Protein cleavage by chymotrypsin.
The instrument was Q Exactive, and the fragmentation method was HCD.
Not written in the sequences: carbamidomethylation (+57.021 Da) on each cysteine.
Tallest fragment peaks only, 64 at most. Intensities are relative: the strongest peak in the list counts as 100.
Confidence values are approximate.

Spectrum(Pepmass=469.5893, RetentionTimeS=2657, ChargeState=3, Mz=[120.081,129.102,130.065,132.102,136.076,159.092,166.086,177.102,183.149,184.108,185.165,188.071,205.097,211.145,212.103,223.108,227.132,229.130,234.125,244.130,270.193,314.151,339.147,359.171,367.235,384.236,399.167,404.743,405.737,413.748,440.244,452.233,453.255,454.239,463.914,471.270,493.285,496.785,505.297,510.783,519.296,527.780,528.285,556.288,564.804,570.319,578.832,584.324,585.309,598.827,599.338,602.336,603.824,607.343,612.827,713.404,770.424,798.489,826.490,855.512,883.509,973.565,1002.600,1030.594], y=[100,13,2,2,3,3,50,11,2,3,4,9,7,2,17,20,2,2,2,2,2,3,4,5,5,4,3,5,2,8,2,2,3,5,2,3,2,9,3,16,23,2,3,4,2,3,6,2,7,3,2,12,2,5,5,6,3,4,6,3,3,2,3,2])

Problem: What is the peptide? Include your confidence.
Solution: RINSGGKLPNFGF (99%)

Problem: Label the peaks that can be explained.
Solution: F immonium 120.081; y1 166.086; internal-LP-CO 183.149; b3-NH3++ 184.108; y2-H2O 205.097; internal-LP 211.145; internal-PN 212.103; y2 223.108; b4-H2O++ 227.132; b2 270.193; internal-PNF 359.171; b3 384.236; b8-H2O++ 404.743; b8++ 413.748; y8++ 440.244; b4-H2O 453.255; b4-NH3 454.239; prec-NH3+++ 463.914; b4 471.270; b10-NH3++ 510.783; b10++ 519.296; b5 528.285; b6 585.309; b12-NH3++ 612.827; b7 713.404; a8 798.489; b8 826.490

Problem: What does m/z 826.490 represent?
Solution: m/z 826.490 is labelled b8, which refers to the first 8 residues (RINSGGKL), charge 1+.